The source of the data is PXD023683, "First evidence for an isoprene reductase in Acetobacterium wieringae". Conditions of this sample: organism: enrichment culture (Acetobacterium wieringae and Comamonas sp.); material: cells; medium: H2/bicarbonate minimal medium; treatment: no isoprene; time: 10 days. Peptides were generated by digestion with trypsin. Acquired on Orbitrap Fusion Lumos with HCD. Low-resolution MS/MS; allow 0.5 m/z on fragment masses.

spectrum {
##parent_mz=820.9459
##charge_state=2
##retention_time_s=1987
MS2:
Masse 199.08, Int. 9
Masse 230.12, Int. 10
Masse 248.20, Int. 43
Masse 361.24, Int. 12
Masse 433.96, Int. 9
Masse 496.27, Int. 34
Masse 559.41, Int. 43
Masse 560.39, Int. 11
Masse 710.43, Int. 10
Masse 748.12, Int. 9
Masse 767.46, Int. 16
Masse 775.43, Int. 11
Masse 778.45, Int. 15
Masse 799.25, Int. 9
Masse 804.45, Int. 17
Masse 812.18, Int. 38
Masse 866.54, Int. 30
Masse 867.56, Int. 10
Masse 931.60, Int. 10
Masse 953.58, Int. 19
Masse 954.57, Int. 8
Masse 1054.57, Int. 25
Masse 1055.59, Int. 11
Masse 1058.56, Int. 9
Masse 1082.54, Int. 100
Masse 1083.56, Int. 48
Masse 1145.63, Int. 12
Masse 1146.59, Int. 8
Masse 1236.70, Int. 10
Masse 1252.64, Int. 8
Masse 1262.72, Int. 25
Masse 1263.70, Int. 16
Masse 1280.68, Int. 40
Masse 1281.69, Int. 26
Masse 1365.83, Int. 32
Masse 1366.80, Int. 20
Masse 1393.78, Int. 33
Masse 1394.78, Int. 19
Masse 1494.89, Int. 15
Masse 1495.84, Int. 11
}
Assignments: 230.12 y2-H2O; 248.20 y2; 361.24 y3; 433.96 b8++; 496.27 b4; 559.41 y5; 560.39 y5 isotope; 710.43 b6; 748.12 b14++; 767.46 b7; 775.43 y7; 812.18 parent-H2O++; 866.54 b8; 867.56 b8 isotope; 931.60 y9; 953.58 b9; 954.57 b9 isotope; 1054.57 a10; 1082.54 b10; 1083.56 b10 isotope; 1145.63 y11; 1146.59 y11 isotope; 1262.72 b12-H2O; 1280.68 b12; 1281.69 b12 isotope; 1393.78 b13; 1394.78 b13 isotope; 1494.89 b14; 1495.84 b14 isotope
Proposed peptide: (-17.03)-QRIDTLGVSEPTITK
Chance of being right: 0.99
PTMs: cyclisation to pyroglutamate on the N-terminus | Mass error: -0.5 ppm | Bonds covered: 9 of 14 | Precursor neutral mass: 1639.877 Da | Residues the ladder does not order: Q1-D4, T5-L6, P11-T12